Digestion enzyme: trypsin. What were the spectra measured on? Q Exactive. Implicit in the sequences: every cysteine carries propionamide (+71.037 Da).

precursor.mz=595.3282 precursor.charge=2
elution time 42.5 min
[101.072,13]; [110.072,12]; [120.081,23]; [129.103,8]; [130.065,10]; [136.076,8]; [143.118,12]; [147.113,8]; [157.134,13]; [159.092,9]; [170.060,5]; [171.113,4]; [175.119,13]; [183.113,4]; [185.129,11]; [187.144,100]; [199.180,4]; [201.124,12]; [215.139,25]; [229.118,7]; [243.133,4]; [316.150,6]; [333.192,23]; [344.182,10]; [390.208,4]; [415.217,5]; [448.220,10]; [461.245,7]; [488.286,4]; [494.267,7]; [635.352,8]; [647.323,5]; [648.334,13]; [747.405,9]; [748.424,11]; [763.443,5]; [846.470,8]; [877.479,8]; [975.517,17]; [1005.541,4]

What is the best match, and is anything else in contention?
{"LAQELFELAR": "90%"}

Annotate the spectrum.
101.072 [immonium Q] | 120.081 [immonium F] | 157.134 [a2] | 175.119 [y1] | 185.129 [b2] | 488.286 [y4] | 494.267 [y8-H2O^2] | 635.352 [y5] | 877.479 [y7] | 1005.541 [y8]

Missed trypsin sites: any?
No.

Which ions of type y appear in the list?
y1, y4, y5, y7 and y8.

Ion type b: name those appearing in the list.
b2.

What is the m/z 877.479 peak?
m/z 877.479 = y7; the last 7 residues (ELFELAR), charge 1+.